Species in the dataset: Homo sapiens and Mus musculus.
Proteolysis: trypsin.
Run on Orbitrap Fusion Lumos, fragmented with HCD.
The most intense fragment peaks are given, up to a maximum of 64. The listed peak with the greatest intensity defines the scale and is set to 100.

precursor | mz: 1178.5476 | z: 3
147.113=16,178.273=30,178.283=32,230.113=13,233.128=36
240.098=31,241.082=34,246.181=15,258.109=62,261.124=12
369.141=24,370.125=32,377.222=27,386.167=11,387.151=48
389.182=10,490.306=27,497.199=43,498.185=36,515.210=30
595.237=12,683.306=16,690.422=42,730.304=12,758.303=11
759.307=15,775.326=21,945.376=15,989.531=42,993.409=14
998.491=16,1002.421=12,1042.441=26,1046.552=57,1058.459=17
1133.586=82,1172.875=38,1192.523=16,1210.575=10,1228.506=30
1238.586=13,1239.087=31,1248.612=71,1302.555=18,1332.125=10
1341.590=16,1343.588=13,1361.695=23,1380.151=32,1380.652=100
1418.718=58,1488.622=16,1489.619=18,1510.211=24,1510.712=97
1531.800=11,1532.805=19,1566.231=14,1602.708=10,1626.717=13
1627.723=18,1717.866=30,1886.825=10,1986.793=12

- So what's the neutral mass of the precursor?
  3532.621 Da, from (m/z − 1.00728) × 3.

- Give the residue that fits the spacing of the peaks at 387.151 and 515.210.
  Subtraction gives 128.059, which matches the residue mass of glutamine (Q) (128.059).

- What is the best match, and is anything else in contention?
  QEEQPYPWGPRDSMDGELGLDSGPSDSLLMVK (confident)

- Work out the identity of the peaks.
  147.113 [y1]; 246.181 [y2]; 377.222 [y3]; 490.306 [y4]; 690.422 [y6]; 989.531 [y9]; 1046.552 [y10]; 1133.586 [y11]; 1248.612 [y12]; 1361.695 [y13]; 1418.718 [y14]; 1531.800 [y15]; 1717.866 [y17]; 1238.586 [y24^2]; 1380.151 [y26^2]; 1510.211 [y28^2]; 258.109 [b2]; 387.151 [b3]; 515.210 [b4]; 775.326 [b6]; 1058.459 [b8]; 240.098 [b2-18]; 241.082 [b2-17]; 369.141 [b3-18]; 370.125 [b3-17]; 497.199 [b4-18]; 498.185 [b4-17]; 595.237 [b5-17]; 758.303 [b6-17]; 993.409 [b17-17^2]; 230.113 [a2]; 1172.875 [parent-17^3]; 233.128 [internal PY-28]; 261.124 [internal PY]; 389.182 [internal QPY]; 1239.087 [y24^2+i]; 1380.652 [y26^2+i]; 1532.805 [y15+i]

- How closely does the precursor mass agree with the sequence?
  theoretical_mz=1178.5448; error=+2.4 ppm.

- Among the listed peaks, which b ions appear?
  b2, b3, b4, b6 and b8.

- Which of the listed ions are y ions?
  y1, y2, y3, y4, y6, y9, y10, y11, y12, y13, y14, y15, y17, y24, y26 and y28.